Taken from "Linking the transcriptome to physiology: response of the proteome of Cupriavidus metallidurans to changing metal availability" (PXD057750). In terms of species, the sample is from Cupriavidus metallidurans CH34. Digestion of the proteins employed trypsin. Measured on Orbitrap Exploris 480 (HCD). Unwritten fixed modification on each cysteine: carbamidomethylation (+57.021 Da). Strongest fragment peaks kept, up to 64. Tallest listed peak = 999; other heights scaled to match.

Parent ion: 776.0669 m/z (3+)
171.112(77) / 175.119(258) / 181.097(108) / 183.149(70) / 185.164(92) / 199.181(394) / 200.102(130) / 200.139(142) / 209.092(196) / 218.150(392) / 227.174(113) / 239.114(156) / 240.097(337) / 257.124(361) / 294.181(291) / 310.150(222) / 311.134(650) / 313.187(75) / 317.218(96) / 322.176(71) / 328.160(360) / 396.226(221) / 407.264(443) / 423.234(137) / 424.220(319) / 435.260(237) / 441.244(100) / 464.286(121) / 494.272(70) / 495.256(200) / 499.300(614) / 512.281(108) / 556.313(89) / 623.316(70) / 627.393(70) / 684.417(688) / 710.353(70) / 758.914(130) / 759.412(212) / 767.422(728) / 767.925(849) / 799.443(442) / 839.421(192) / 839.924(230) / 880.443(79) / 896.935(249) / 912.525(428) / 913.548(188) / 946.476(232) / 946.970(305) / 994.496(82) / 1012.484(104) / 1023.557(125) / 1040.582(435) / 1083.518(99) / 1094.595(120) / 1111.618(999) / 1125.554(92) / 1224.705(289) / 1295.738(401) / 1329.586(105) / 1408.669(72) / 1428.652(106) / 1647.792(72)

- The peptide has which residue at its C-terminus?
  Lysine, symbol K.

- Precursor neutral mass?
  Mass (neutral) 2325.179 Da, computed as (m/z − 1.00728) × 3.

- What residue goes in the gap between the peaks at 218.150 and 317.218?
  gap=99.068; residue=valine (V); residue mass=99.068

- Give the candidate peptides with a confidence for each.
  (pyro)-QPIIVDNRPGASTNIGMDFVAK
Chance of being right: 99%

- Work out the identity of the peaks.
  181.097  a2
200.139  y2-H2O
209.092  b2
218.150  y2
294.181  a3
317.218  y3
322.176  b3
407.264  a4
435.260  b4
464.286  y4
710.353  y6
839.421  y16++
839.924  y16++ 13C
896.935  y17++
946.476  y18++
946.970  y18++ 13C
994.496  y9

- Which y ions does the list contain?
  y2, y3, y4, y6, y9, y16, y17 and y18.

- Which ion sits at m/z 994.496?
  Ion: y9. m/z: 994.496. Corresponds to the last 9 residues (NIGMDFVAK), charge 1+.